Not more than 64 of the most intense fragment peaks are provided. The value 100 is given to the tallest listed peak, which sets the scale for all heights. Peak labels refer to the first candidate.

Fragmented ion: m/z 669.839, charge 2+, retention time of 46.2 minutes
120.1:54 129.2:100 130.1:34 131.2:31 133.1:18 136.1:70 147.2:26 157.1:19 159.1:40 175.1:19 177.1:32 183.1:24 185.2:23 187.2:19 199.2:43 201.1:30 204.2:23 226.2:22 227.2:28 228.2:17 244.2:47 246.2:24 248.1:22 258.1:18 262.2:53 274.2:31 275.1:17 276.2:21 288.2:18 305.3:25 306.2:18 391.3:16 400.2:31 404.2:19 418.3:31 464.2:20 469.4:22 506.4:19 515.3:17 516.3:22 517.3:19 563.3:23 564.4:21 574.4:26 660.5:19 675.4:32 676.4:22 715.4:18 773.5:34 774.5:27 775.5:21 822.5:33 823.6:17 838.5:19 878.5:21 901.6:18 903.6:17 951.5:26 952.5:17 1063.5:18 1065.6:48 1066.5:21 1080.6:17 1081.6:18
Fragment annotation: F immonium 120.1 | y1-18 129.2 | y1 147.2 | y2-17 187.2 | y2 204.2 | a2 246.2 | b2 274.2 | y3 305.3 | y4-18 400.2 | y4 418.3 | y5 or b4 517.3 | y6 574.4 | y7 675.4 | y8 822.5 | y8 M+1 823.6 | y9 951.5 | y9 M+1 952.5 | y10 1065.6 | y10 M+1 1066.5
What it could be: {"IC[Carbamidomethyl]NEFTGVLTGK": "secure"}
Mods: carbamidomethylation on C2
Monoisotopic mass: 1337.6649 Da
Explained intensity: 35%
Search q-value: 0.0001
From protein: Glutamate dehydrogenase (A0A913XIC8)
Measured neutral mass: 1337.663 Da
Residues the ladder does not order: I1-C2, G7-V8

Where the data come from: Organism of origin: Exaiptasia diaphana. Digestion: trypsin. Peptides were fragmented with HCD and the spectra were recorded on Orbitrap Fusion Lumos. MS2 resolution: low (0.5 m/z tolerance).